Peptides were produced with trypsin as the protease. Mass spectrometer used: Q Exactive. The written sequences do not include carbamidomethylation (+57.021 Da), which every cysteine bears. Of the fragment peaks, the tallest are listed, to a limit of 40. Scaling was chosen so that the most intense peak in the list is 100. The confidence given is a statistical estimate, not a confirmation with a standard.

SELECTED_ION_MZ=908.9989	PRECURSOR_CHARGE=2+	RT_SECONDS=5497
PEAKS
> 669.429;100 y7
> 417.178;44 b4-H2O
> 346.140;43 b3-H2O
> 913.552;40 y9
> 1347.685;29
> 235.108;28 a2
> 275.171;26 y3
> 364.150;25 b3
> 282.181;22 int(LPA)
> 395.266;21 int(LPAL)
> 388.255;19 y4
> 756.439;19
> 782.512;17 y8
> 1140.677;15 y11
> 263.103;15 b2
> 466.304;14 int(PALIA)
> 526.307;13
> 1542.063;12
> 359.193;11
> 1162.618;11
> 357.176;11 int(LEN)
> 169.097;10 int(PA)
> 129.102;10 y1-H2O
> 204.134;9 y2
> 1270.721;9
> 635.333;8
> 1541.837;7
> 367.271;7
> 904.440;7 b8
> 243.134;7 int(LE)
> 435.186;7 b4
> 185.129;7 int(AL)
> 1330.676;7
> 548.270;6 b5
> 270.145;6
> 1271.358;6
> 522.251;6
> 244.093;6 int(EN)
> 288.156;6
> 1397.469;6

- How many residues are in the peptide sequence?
  17 residues long.

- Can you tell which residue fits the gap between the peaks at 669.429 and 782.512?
  Delta = 113.083; match: leucine or isoleucine (L/I) (residue mass 113.084).

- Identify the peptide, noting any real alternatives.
  - DFTALENIMLPALIAGK 0.99
Looks chimeric with: SSLAIGQWEVILNSSSK/2 at m/z 909.98, with 288.156 is b3, 359.193 is b4, 522.251 is y5, 635.333 is y6, 1347.685 is y12